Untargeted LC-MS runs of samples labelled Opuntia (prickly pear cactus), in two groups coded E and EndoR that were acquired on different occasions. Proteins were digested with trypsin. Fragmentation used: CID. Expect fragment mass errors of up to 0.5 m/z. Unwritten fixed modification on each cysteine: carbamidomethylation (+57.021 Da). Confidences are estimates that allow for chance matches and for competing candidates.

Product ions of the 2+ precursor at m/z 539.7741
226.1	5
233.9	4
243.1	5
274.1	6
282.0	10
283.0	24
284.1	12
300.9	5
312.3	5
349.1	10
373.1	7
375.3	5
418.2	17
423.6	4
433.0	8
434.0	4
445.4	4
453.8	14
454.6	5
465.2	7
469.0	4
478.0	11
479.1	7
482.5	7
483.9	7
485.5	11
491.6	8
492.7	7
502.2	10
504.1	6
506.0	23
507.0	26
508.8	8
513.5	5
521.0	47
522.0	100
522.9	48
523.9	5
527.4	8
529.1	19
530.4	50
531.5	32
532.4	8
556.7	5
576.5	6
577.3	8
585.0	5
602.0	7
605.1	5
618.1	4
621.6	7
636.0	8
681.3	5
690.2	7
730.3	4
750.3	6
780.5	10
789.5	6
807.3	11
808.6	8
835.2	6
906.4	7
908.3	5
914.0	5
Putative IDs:
1. TAVTEVESSR (98%)
Modified residues: none | Calculated mass: 1077.5302 Da | Intensity explained: 18% | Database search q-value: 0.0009 | Residues whose order the peaks leave open: T1-A2, S8-R10
Assigned peaks:
- 349.1: y3
- 373.1: b4
- 453.8: y8++
- 478.0: y4
- 502.2: b5
- 530.4: prec-H2O++
- 577.3: y5
- 730.3: b7
- 807.3: y7
- 906.4: y8